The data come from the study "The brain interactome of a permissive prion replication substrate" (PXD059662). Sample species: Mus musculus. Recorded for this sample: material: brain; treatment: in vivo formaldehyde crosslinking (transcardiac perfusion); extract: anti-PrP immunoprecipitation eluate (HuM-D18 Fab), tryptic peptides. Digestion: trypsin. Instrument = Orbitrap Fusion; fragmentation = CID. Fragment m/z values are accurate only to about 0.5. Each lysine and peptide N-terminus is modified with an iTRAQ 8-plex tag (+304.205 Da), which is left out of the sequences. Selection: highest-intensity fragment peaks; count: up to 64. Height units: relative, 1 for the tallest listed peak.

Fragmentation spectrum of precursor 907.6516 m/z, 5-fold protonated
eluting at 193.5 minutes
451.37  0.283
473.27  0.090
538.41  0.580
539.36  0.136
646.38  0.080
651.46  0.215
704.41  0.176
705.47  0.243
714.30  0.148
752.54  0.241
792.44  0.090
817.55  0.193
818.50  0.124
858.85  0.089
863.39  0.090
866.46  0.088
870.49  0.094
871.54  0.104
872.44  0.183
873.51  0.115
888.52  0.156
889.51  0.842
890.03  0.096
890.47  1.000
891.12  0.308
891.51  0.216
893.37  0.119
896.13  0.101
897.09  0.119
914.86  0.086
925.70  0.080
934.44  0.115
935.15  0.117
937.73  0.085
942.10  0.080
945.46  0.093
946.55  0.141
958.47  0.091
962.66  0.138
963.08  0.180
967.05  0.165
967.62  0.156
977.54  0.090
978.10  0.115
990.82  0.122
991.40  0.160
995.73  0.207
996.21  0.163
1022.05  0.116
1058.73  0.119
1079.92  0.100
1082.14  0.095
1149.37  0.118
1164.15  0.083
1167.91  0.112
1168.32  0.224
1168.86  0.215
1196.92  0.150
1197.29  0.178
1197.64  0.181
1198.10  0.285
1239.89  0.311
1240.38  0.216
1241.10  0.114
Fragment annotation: 451.37 = y1+ +K, 538.41 = y2+ +S, 651.46 = y3+ +L, 752.54 = y4+ +T, 1239.89 = y29+++, 704.41 = b4+, 817.55 = b5+ +L, 646.38 = b10++, 539.36 = y2+ isotope, 818.50 = b5+ isotope
Proposed peptides: {"VDNALQSGN(deam)SQESVTEQDSKDSTYSLSSTLTLSK with an M+1 precursor": 0.35, "VDNALQSGN(deam)SQESVTEQ(deam)DSKDSTYSLSSTLTLSK": 0.10, "VDNALQ(deam)SGNSQESVTEQDSKDSTYSLSSTLTLSK with an M+1 precursor": 0.05, "VDNALQ(deam)SGNSQESVTEQ(deam)DSKDSTYSLSSTLTLSK": 0.05, "something else": 0.45}